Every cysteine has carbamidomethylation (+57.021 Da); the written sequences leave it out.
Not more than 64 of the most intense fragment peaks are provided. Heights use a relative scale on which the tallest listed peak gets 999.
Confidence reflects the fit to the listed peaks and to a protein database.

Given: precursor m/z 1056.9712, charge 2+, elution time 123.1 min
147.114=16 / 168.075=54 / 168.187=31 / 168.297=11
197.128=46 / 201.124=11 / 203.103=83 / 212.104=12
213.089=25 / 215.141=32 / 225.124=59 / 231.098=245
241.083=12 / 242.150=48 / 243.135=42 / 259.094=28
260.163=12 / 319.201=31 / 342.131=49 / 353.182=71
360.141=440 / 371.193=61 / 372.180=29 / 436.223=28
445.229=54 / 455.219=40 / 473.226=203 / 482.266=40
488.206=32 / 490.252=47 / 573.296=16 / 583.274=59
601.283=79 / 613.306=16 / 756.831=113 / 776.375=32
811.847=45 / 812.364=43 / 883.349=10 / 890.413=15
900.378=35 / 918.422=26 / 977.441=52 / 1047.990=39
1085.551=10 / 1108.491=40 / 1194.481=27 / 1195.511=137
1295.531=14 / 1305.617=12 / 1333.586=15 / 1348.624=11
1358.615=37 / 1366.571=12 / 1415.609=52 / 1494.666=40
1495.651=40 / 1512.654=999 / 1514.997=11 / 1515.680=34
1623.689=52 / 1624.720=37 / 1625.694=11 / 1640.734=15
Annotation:
147.114: y1
201.124: y2-NH3
203.103: a2
213.089: b2-H2O
215.141: internal EL-CO
225.124: internal EL-H2O
231.098: b2
241.083: internal EE-H2O
242.150: internal LQ
243.135: internal EL
259.094: internal EE
319.201: y3
342.131: b3-H2O
353.182: internal ELQ-H2O
360.141: b3
371.193: internal ELQ
372.180: internal EEL
445.229: a4
455.219: b4-H2O
473.226: b4
482.266: y4
583.274: b5-H2O
601.283: b5
613.306: y5
756.831: y13++
776.375: y6
811.847: y14-H2O++
890.413: y7
918.422: b8
977.441: y8
1108.491: y9
1195.511: y10
1415.609: y12
1494.666: y13-H2O
1495.651: y13-NH3
1512.654: y13
1623.689: y14-NH3
1640.734: y14
Interpretation: TEELQPGYSMSNYMYTAK
Posterior probability: 0.99
Modifications: none
Elemental formula: C92H137N21O32S2
Theoretical neutral mass: 2111.9180 Da
Error: +4.7 ppm
Explained intensity: 84%
Bond coverage: 14 of 17
Neutral mass: 2111.928 Da
Order not shown by the fragments: T1-E2, G7-Y8, T16-A17

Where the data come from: The sample was sourced from Mus musculus. Experimental condition: material: primary hepatocytes; genotype: liver-specific Cluh knockout. Protease used: trypsin. Mass spectrometer Q Exactive, fragmentation HCD.